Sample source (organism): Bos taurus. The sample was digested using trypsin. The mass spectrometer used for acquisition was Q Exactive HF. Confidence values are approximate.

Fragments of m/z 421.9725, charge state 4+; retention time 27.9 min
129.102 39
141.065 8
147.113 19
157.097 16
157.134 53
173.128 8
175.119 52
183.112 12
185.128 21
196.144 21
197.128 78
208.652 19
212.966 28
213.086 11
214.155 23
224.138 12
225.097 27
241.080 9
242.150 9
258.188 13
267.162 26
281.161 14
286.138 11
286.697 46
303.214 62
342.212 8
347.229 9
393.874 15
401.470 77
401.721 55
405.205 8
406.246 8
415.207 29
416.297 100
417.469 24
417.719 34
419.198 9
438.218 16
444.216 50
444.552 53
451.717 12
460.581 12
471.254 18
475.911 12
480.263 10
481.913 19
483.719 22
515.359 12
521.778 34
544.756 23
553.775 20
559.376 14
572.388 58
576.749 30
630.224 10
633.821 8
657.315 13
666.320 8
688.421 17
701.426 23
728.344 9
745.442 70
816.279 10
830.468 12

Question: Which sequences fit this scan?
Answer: QLLSHM[Oxidation]EEEGVIKR
Conf.: very strong, 99%
Next best: none found

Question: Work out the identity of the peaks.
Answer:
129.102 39 internal-GV-CO
141.065 8 unknown
147.113 19 unknown
157.097 16 internal-GV
157.134 53 unknown
173.128 8 unknown
175.119 52 y1
183.112 12 unknown
185.128 21 unknown
196.144 21 unknown
197.128 78 unknown
208.652 19 y3^2+
212.966 28 unknown
213.086 11 unknown
214.155 23 a2
224.138 12 b2-H2O
225.097 27 internal-SH
241.080 9 unknown
242.150 9 b2
258.188 13 y4^2+
267.162 26 unknown
281.161 14 b5-H2O^2+
286.138 11 internal-EGV
286.697 46 y5^2+
303.214 62 y2
342.212 8 y6-H2O^2+
347.229 9 unknown
393.874 15 unknown
401.470 77 unknown
401.721 55 unknown
405.205 8 unknown
406.246 8 unknown
415.207 29 y10^3+
416.297 100 y3
417.469 24 precursor-H2O^4+
417.719 34 precursor-NH3^4+
419.198 9 b7-H2O^2+
438.218 16 unknown
444.216 50 y11^3+
444.552 53 y11^3+ 13C
451.717 12 unknown
460.581 12 unknown
471.254 18 y8-H2O^2+
475.911 12 unknown
480.263 10 y8^2+
481.913 19 y12^3+
483.719 22 b8-H2O^2+
515.359 12 y4
521.778 34 y9-CH4SO^2+
544.756 23 unknown
553.775 20 y9^2+
559.376 14 unknown
572.388 58 y5
576.749 30 b10-H2O^2+
630.224 10 unknown
633.821 8 unknown
657.315 13 y11-NH3^2+
666.320 8 unknown
688.421 17 unknown
701.426 23 y6
728.344 9 unknown
745.442 70 unknown
816.279 10 unknown
830.468 12 y7

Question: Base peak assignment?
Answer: m/z 416.297 is y3: the last 3 residues (IKR), charge 1+.

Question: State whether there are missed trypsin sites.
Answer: Missed sites: 1, after K13.